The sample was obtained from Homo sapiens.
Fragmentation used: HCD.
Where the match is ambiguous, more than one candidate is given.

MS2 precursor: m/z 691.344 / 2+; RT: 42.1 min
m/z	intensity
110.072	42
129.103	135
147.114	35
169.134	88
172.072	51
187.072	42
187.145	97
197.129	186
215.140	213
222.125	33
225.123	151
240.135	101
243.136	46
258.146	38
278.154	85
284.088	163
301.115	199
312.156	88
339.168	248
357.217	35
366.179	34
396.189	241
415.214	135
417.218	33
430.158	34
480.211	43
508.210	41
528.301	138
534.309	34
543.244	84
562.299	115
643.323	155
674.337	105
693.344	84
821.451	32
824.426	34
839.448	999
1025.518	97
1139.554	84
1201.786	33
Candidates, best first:
#1 ELNGEPVDLHMK: confident
Mods: none; Elemental formula: C59H96N16O20S; Calculated monoisotopic mass: 1380.6708 Da; Protein: Phosphatidate phosphatase LPIN3 (LPIN3, Q9BQK8); Measured neutral mass: 1380.673 Da; Stretches of unproven order: E1-L2, G4-E5, P6-V7
Peak annotations: y(1) (147.114); y(2) (278.154); y(3) (415.214); y(4) (528.301); y(5) (643.323); y(7) (839.448); y(9) (1025.518); y(10) (1139.554); b(2) (243.136); b(5) (543.244); y(1)-18 (129.103); b(2)-18 (225.123); b(3)-18 (339.168); b(4)-18 (396.189); a(2) (215.140); int(PV-28) (169.134); int(NG) (172.072); int(GE) (187.072); int(PV) (197.129); int(NGE) (301.115); int(PVD) (312.156); int(DLH) (366.179); int(PVDLH) (562.299); int(PVDLHM) (693.344); H immonium (110.072)